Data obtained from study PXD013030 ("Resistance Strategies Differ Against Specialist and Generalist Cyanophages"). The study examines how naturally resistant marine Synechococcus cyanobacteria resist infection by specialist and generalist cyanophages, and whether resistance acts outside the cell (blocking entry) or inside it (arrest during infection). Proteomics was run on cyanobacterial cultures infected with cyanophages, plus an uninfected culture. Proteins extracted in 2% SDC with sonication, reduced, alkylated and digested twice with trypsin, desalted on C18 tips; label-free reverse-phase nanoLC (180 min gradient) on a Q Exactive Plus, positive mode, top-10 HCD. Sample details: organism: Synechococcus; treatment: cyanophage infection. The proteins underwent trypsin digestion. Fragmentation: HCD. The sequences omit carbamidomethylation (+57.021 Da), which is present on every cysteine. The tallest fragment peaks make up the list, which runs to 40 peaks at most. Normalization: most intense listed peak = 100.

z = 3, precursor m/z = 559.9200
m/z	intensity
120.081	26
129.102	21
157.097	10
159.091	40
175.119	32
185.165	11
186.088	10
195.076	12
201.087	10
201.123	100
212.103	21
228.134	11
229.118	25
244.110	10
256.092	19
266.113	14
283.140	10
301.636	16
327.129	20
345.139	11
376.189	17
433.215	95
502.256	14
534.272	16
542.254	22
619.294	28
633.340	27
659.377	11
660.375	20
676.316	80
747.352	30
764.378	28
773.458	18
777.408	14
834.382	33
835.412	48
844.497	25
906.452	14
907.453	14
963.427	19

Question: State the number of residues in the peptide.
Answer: It contains 16 residues.

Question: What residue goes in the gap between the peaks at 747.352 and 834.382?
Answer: Gap: 87.030 | Match: serine (S) | Residue mass: 87.032

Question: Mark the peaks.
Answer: 175.119 y1 | 376.189 y3 | 433.215 y4 | 619.294 y5 | 676.316 y6 | 747.352 y7 | 834.382 y8 | 963.427 y9 | 229.118 b2 | 301.636 y5-17(2+) | 201.123 a2 | 201.087 int EA | 244.110 int GW | 327.129 int QES-18 | 345.139 int QES | 159.091 imm(W)

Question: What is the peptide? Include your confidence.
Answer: DLGTEAQESAGWGSNR (99%)

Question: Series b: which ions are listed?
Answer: b2.